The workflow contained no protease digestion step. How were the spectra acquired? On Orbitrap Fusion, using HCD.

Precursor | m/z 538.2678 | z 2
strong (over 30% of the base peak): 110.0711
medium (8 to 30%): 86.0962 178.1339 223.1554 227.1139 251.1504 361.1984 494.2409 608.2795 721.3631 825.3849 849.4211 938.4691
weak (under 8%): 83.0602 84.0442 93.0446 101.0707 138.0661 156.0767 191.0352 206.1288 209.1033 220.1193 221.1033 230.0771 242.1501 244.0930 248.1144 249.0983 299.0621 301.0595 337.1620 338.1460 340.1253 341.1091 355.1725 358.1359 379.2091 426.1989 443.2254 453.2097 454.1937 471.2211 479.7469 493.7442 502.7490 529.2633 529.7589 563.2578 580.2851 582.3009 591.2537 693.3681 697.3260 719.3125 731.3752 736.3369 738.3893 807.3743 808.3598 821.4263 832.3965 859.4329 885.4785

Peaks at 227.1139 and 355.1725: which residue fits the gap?
That is a gap of 128.0586, so it matches glutamine (Q) (residue mass 128.0586).

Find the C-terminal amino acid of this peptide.
Alanine, i.e. A.

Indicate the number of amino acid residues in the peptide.
Number of residues: 9.

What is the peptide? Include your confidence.
HLQDNIQHA
Certainty: confident

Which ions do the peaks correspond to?
227.1139 [y2], 355.1725 [y3], 582.3009 [y5], 697.3260 [y6], 825.3849 [y7], 938.4691 [y8], 251.1504 [b2], 379.2091 [b3], 494.2409 [b4], 608.2795 [b5], 721.3631 [b6], 849.4211 [b7], 493.7442 [b8++], 209.1033 [y2-H2O], 337.1620 [y3-H2O], 338.1460 [y3-NH3], 807.3743 [y7-H2O], 808.3598 [y7-NH3], 361.1984 [b3-H2O], 591.2537 [b5-NH3], 832.3965 [b7-NH3], 223.1554 [a2], 580.2851 [a5], 693.3681 [a6], 821.4263 [a7], 529.2633 [precursor-H2O++], 529.7589 [precursor-NH3++], 230.0771 [DN internal], 242.1501 [LQ internal], 244.0930 [QD internal], 358.1359 [QDN internal], 471.2211 [LQDN internal], 84.0442 [Q-NH3 immonium], 86.0962 [L/I immonium], 101.0707 [Q immonium], 110.0711 [H immonium]

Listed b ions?
b2, b3, b4, b5, b6, b7 and b8.

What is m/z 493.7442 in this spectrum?
The m/z 493.7442 peak is b8++, meaning the first 8 residues (HLQDNIQH), charge 2+.

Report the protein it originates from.
Eukaryotic translation initiation factor 3 subunit C-like protein (EIF3CL, B5ME19), residues 594 to 602 (not unique: other genes encoding it, 1).

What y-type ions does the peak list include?
y2, y3, y5, y6, y7 and y8.